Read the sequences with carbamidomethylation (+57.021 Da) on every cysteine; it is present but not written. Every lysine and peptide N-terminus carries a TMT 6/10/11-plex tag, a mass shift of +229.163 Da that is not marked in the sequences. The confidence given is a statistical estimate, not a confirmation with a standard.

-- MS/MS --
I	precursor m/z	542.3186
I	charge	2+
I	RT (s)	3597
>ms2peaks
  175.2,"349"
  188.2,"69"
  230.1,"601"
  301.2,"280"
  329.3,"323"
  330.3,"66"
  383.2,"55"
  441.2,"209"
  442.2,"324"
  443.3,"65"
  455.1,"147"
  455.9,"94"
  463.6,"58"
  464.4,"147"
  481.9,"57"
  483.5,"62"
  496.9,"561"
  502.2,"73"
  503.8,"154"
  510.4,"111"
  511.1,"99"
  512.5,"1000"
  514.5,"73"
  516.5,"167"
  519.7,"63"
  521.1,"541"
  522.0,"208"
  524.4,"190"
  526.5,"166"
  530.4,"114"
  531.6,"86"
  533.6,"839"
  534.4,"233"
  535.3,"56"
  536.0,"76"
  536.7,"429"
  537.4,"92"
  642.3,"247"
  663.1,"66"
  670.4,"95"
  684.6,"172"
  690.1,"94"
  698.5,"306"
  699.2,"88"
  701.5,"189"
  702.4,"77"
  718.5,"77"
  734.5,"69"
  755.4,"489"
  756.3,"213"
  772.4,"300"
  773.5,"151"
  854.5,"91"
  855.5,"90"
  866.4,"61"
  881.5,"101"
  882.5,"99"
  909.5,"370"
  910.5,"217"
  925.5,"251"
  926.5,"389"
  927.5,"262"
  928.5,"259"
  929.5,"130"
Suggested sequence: VLVCAHR [high, 85%]; alternatively other [very low, 15%]
Modifications: only the fixed ones | Elemental formula: C44[13C]4H83N14[15N]O11S | Calculated mass: 1082.6222 Da | Error: +0.4 ppm | Matched intensity: 35% | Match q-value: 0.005 | Protein: Integrin alpha-3 (ITGA3, P26006) | Organism: Homo sapiens | Neutral mass: 1082.623 Da
Fragment matches: y1 at 175.2, y3 at 383.2, y5 at 642.3, y6 at 755.4, b1 at 329.3, b2 at 442.2, b4 at 701.5, b5 at 772.4, b6 at 909.5, a1 at 301.2, a6 at 881.5, parent-H2O 2+ at 533.6, b2 isotope at 443.3, b4 isotope at 702.4, y6 isotope at 756.3, b5 isotope at 773.5, b6 isotope at 910.5

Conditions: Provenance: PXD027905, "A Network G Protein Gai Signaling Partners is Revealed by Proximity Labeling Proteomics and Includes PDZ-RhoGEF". The material is from Homo sapiens. Reduction with DTT, chloroacetamide alkylation, trypsin digestion, C18 desalting, TMT10plex labeling, pooled, high-pH reversed-phase fractionation into 8 fractions; nano-LC C18 50 cm, Orbitrap Fusion, multinotch SPS-MS3 quantitation. The protease here was trypsin. These are CID spectra acquired on Orbitrap Fusion. The fragment scans are low resolution (about ±0.5 m/z).